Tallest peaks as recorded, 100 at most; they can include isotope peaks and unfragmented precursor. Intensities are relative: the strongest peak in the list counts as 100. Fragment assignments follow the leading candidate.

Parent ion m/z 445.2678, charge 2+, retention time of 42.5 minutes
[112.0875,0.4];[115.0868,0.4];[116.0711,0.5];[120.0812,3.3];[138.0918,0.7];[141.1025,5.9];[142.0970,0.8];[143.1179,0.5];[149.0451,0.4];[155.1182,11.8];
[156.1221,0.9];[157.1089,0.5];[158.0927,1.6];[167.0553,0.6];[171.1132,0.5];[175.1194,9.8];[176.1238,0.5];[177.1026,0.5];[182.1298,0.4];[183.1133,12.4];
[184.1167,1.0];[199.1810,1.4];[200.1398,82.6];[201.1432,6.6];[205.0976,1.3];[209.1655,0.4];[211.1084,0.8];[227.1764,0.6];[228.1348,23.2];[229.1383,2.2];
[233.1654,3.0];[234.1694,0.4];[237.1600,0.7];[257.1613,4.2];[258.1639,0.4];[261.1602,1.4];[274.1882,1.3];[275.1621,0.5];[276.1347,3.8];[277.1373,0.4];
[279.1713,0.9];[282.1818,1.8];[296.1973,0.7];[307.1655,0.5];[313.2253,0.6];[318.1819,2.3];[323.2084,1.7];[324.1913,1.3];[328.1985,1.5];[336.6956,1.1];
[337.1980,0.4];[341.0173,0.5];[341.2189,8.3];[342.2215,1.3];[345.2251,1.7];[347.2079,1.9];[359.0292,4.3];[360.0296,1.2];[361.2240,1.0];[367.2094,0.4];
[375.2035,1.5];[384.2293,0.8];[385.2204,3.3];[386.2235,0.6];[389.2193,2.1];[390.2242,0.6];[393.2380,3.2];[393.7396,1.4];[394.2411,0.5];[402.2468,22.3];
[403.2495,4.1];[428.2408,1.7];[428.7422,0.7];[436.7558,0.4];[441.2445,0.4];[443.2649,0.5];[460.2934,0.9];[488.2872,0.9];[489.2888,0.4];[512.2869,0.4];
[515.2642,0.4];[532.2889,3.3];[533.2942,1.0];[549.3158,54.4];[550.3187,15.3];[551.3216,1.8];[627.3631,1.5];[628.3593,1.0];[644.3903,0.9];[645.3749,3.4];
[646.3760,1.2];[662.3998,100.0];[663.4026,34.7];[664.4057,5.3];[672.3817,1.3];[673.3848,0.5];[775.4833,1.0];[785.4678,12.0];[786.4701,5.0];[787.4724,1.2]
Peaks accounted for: 175.1194 (y1), 274.1882 (y2), 345.2251 (y3), 402.2468 (y4), 549.3158 (y5), 275.1621 (y5(2+)), 662.3998 (y6), 775.4833 (y7), 228.1348 (b2), 341.2189 (b3), 488.2872 (b4), 157.1089 (y1-H2O), 158.0927 (y1-NH3), 257.1613 (y2-NH3), 328.1985 (y3-NH3), 385.2204 (y4-NH3), 532.2889 (y5-NH3), 645.3749 (y6-NH3), 211.1084 (b2-NH3), 323.2084 (b3-H2O), 324.1913 (b3-NH3), 200.1398 (a2), 313.2253 (a3), 460.2934 (a4), 436.7558 (parent-NH3(2+)), 143.1179 (int(AV-CO)), 171.1132 (int(AV)), 177.1026 (int(FG-CO)), 199.1810 (int(IL-CO)), 205.0976 (int(FG)), 227.1764 (int(IL)), 233.1654 (int(LF-CO)), 261.1602 (int(LF)), 276.1347 (int(FGA)), 318.1819 (int(LFG)), 375.2035 (int(FGAV)), 389.2193 (int(LFGA)), 112.0875 (R-NH3 immonium), 120.0812 (F immonium), 176.1238 (y1+i), 201.1432 (a2+i), 229.1383 (b2+i), 234.1694 (int(LF-CO)+i), 258.1639 (y2-NH3+i), 277.1373 (int(FGA)+i), 342.2215 (b3+i), 386.2235 (y4-NH3+i), 390.2242 (int(LFGA)+i), 403.2495 (y4+i), 489.2888 (b4+i), 533.2942 (y5-NH3+i), 550.3187 (y5+i), 551.3216 (y5+2i), 646.3760 (y6-NH3+i), 663.4026 (y6+i), 664.4057 (y6+2i)
Candidates: {"NILFGAVR": 0.99}
Mods: none | From protein: STE20-related kinase adapter protein beta (STRADB, Q9C0K7) | Protein's organism: Homo sapiens

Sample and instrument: Biological source: Homo sapiens. Proteins were proteolysed with trypsin. Ions fragmented via HCD.